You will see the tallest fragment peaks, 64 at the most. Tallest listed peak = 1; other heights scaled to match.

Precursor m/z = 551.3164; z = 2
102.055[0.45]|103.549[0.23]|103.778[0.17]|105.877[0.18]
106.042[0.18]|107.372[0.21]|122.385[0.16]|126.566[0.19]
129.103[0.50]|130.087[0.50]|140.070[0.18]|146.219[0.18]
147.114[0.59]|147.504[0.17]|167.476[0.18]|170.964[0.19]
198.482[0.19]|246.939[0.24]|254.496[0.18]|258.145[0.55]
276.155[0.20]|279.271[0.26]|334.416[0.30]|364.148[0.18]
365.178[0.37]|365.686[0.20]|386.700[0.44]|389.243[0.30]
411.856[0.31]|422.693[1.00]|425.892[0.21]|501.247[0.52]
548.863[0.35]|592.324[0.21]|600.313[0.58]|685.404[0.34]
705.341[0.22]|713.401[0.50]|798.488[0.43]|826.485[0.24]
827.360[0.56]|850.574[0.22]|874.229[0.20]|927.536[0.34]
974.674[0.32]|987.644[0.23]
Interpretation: ETNRVILEK (firm)
PTMs: none | Monoisotopic mass: 1100.6190 Da | Error: -0.7 ppm | Explained intensity: 39% | Backbone bonds with an ion: 5 of 8 | Protein match: Retroelement silencing factor 1 (RESF1, Q9HCM1) | Protein's organism: Homo sapiens | Measured neutral mass: 1100.618 Da
Fragment assignments: a1 = 102.055; y1-18 = 129.103; y1-17 = 130.087; y1 = 147.114; y2-18 = 258.145; y2 = 276.155; y3 = 389.243; b4 = 501.247; b5 = 600.313; a6 = 685.404; b6 = 713.401; a7 = 798.488; b7 = 826.485

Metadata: The biological material was derived from Homo sapiens. Note that the peptides were measured with no protease digestion. Fragmented using HCD.